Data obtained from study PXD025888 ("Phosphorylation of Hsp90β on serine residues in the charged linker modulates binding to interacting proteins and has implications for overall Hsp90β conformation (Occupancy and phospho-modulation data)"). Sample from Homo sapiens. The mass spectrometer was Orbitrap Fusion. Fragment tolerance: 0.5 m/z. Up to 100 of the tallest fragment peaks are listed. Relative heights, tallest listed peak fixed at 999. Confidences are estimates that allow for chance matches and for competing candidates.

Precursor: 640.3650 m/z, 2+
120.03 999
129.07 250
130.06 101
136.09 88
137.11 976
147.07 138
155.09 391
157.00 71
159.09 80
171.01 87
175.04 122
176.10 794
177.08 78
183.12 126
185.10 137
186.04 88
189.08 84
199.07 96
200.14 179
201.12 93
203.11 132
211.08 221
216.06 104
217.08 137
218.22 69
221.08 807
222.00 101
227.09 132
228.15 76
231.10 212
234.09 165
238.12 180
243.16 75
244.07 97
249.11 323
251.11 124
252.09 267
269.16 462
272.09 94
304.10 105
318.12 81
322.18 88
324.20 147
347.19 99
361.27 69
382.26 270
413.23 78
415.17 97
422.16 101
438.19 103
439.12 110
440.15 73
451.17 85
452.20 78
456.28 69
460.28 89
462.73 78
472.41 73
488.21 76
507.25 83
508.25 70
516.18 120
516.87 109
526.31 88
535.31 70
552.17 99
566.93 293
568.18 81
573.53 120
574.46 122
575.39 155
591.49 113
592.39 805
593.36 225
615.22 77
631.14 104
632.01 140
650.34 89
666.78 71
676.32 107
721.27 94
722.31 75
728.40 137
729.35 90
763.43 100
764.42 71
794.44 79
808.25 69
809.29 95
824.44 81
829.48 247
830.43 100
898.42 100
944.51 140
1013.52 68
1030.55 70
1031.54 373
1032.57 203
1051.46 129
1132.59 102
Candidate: FTSDTK(+8)PIINK(+8)
Probability correct: 99%
Mods: a heavy SILAC label on K6 and a heavy SILAC label on K11; Theoretical neutral mass: 1278.7155 Da; Matched intensity: 43%; Bond coverage: 9 of 10; From protein: Nuclear pore complex protein Nup93 (NUP93, Q8N1F7); Protein's organism: Homo sapiens
Matched peaks:
| m/z | ion |
|---|---|
| 137.11 | y1-H2O |
| 155.09 | y1 |
| 221.08 | a2 |
| 231.10 | b2-H2O |
| 249.11 | b2 |
| 251.11 | y2-H2O |
| 252.09 | y2-NH3 |
| 269.16 | y2 |
| 318.12 | b3-H2O |
| 382.26 | y3 |
| 451.17 | b4 |
| 552.17 | b5 |
| 566.93 | y10²⁺ |
| 575.39 | y5-NH3 |
| 592.39 | y5 |
| 593.36 | y5 13C |
| 728.40 | y6 |
| 829.48 | y7 |
| 830.43 | y7 13C |
| 898.42 | b8 |
| 944.51 | y8 |
| 1013.52 | y9-H2O |
| 1031.54 | y9 |
| 1032.57 | y9 13C |
| 1132.59 | y10 |